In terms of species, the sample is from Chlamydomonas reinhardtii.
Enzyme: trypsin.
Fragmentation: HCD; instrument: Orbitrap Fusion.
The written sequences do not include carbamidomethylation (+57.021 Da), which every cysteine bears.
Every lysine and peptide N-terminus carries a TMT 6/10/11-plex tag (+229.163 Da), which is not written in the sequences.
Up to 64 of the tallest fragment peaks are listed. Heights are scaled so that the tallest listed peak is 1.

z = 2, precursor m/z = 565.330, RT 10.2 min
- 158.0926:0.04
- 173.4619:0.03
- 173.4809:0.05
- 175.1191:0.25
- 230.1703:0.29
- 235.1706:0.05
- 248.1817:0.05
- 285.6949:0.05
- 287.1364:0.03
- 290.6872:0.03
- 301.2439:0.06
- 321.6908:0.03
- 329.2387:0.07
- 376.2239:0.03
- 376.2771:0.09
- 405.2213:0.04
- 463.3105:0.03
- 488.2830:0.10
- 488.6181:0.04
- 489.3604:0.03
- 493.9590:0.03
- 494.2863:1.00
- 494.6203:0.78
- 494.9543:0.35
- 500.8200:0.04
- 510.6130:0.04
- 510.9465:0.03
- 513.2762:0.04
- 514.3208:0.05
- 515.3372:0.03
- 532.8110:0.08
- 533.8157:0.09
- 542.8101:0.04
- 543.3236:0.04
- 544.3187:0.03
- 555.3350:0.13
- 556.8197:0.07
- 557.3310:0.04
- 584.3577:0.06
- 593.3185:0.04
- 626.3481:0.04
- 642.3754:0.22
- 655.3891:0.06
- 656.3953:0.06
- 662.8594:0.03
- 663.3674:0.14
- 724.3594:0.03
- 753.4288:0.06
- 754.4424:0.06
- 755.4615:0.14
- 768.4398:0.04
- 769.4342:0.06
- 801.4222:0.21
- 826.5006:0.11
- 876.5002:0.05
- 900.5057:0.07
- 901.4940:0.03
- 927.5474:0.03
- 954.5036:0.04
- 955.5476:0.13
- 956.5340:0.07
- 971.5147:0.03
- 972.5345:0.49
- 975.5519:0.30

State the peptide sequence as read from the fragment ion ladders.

For precursor m/z 565.330 and charge 2+: neutral mass 1128.645 Da.

Take water plus a proton (19.018) as the start and read the y series from the C-terminus:
y1 175.1191: +156.1013 = R
y 488.2830: +313.1639 = a gap of unknown composition
y 801.4222: +313.1392 = a gap of unknown composition
From the final y ion to the whole peptide (MH+): 328.23 = V with the terminal +229.16

Stepping through the b ions from the N-terminus, beginning from a proton (1.007):
b1 329.2387: +328.2314 = V with the terminal +229.16
b3 514.3208: +185.0821 = a gap (could be A + N, or G + Q, in either order)
b4 642.3754: +128.0546 = Q
b5 755.4615: +113.0861 = L/I
b6 826.5006: +71.0391 = A
b7 955.5476: +129.0470 = E
The whole peptide (MH+ - H2O) lies 156.09 above the last b ion, matching R

What the steps support is V<gap 185.0821>QLAER; they leave the rest open. Leu and Ile weigh the same, so both are written L.

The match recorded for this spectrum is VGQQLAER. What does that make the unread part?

185.0821 = GQ (calculated 185.080)
Calculated mass 1128.645 Da; observed 1128.645 Da.

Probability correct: 98%
Peak labels: 230.1703 -> tag ion; 175.1191 -> y(1); 642.3754 -> b(4); 801.4222 -> y(7); 755.4615 -> b(5); 955.5476 -> b(7); 826.5006 -> b(6); 488.2830 -> y(4); 556.8197 -> prec-NH3^2; 329.2387 -> b(1); 301.2439 -> a(1); 514.3208 -> b(3); 158.0926 -> y(1)-NH3; 287.1364 -> y(2)-NH3; 927.5474 -> a(7)